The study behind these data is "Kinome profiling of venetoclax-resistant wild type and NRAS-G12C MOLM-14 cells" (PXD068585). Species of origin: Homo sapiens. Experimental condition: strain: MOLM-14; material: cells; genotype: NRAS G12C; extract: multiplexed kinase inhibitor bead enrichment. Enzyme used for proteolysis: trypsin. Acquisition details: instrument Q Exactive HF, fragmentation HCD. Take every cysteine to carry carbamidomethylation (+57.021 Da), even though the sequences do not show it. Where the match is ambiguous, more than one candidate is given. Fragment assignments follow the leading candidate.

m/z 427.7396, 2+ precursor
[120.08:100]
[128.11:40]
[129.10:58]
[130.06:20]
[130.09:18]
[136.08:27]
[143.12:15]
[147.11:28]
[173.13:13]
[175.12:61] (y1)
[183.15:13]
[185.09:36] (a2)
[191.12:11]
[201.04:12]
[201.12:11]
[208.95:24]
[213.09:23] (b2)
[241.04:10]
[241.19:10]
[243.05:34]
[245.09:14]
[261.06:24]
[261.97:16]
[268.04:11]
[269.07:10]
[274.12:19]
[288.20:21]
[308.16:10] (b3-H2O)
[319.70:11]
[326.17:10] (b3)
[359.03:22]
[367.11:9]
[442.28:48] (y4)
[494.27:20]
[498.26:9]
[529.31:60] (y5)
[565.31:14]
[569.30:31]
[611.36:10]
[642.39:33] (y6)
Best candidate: DPLSPAVR, 98%
Error: -1.3 ppm
Backbone bonds with an ion: 4 of 7
Taxon: Homo sapiens
Observed mass: 853.465 Da